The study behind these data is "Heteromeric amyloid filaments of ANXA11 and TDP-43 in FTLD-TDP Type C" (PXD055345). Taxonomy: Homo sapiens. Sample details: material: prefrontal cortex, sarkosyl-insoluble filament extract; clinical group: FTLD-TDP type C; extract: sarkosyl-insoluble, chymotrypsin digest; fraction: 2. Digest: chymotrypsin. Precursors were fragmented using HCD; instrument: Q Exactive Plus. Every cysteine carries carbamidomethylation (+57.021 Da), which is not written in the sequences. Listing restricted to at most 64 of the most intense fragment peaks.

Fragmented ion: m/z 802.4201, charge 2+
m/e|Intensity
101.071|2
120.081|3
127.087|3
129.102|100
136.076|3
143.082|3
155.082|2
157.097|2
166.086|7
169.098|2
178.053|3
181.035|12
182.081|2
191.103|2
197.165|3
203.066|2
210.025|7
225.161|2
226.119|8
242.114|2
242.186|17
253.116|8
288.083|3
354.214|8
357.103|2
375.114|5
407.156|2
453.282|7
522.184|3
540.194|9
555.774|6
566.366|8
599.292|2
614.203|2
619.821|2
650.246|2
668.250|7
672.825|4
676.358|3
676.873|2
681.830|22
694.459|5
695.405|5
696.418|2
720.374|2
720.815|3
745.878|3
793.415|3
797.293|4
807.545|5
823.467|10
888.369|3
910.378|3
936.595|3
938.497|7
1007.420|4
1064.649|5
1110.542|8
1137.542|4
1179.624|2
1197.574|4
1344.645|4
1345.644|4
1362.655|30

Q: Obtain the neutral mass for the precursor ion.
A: 1602.826 Da, found by subtracting 1.00728 from the m/z and multiplying the difference by 2.

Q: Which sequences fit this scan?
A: LKPQKVIEQN(+0.98)GDSF
How sure: 0.98

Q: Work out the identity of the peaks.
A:
101.071,immonium Q
120.081,immonium F
166.086,y1
225.161,b2-NH3
242.186,b2
253.116,y2
288.083,int. N(+0.98)GD
354.214,int. KPQ
375.114,int. N(+0.98)GDS
407.156,y4-H2O
453.282,int. PQKV
522.184,y5-H2O
540.194,y5
566.366,int. PQKVI
650.246,y6-H2O
668.250,y6
672.825,y12-H2O++
676.358,b12++
681.830,y12++
694.459,b6
695.405,int. PQKVIE
745.878,y13++
793.415,precursor-H2O++
797.293,y7
807.545,b7
910.378,y8
936.595,b8
1064.649,b9
1137.542,y10
1344.645,y12-H2O
1345.644,y12-H2O M+1
1362.655,y12

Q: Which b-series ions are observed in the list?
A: b2, b6, b7, b8, b9 and b12.